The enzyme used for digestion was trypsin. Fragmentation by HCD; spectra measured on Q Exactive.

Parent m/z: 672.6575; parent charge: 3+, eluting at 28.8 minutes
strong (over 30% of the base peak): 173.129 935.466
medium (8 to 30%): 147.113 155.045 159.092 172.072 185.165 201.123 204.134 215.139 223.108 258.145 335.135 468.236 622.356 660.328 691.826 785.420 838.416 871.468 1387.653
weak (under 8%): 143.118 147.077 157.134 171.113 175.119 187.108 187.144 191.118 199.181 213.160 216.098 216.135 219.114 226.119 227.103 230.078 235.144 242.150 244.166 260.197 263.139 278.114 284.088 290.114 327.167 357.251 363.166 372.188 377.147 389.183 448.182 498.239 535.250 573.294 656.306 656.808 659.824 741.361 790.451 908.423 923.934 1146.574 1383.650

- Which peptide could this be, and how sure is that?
  SLGNYVAFNDPPKDM(ox)FGK
Match confidence: near certain
Lower-ranked matches: nothing close

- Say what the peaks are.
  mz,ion
143.118,int(LG-CO)
147.113,y(1)
171.113,int(LG)
172.072,int(GN)
173.129,a(2)
187.108,y(2)-NH3
191.118,int(AF-CO)
201.123,b(2)
204.134,y(2)
219.114,int(AF)
230.078,int(ND)
235.144,int(YV-CO)
258.145,b(3)
263.139,int(YV)
278.114,int(NY)
335.135,int(GNY)
372.188,b(4)
377.147,int(FND)
448.182,int(AFND)
468.236,y(8)++
498.239,y(4)
535.250,b(5)
656.306,y(11)++
656.808,y(11)++ iso1
659.824,y(12)-CH4SO++
691.826,y(12)++
741.361,y(6)
838.416,y(7)
871.468,y(8)-CH4SO
908.423,y(16)++
935.466,y(8)